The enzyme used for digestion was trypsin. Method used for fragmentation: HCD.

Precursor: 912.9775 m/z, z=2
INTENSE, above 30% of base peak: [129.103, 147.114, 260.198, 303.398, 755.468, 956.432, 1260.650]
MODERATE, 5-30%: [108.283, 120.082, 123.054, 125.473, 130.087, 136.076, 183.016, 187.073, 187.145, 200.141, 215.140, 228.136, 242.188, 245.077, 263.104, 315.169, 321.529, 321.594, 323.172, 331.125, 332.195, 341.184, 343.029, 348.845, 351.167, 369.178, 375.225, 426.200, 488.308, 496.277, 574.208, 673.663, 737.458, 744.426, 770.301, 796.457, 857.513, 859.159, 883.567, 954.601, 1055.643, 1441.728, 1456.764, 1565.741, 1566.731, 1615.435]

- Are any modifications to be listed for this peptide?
  Yes. Mods: cyclisation to pyroglutamate on the N-terminus.

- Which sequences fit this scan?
  - (-17.03)-QASVGDNDTAKPGLLDLK (secure, 99%)

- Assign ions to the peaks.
  129.103,y1-H2O
130.087,y1-NH3
147.114,y1
242.188,y2-H2O
260.198,y2
315.169,int(ASVG)
331.125,int(NDT)
341.184,a4
351.167,b4-H2O
369.178,b4
375.225,y3
426.200,b5
488.308,y4
496.277,int(PGLLD)
737.458,y7-H2O
755.468,y7
770.301,b8
883.567,y8
954.601,y9
1055.643,y10
1456.764,y14
1565.741,b16
1566.731,b16 isotope

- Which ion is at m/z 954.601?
  That's y9 at m/z 954.601, in other words the last 9 residues (AKPGLLDLK), charge 1+.

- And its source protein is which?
  Acyl-CoA-binding protein homolog (Acbp2, P42281), residues 34 to 51.

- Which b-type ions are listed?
  b4, b5, b8 and b16.